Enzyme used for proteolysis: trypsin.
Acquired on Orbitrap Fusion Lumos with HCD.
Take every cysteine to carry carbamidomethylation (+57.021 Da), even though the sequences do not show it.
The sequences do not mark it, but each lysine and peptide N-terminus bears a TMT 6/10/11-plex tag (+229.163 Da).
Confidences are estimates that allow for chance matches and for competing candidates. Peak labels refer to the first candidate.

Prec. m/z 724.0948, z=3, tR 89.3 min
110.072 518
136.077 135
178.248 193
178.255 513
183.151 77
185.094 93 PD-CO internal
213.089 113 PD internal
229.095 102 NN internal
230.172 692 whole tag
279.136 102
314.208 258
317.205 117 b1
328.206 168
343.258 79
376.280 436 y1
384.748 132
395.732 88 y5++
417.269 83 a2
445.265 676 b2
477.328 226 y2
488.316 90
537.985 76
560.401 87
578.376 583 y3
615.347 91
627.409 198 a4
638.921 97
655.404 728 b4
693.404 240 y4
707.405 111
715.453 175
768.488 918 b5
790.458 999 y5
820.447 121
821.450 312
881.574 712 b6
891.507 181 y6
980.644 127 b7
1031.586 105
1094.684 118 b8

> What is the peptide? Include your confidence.
1. SQPILLVNNATPDTTK (prob. 0.99)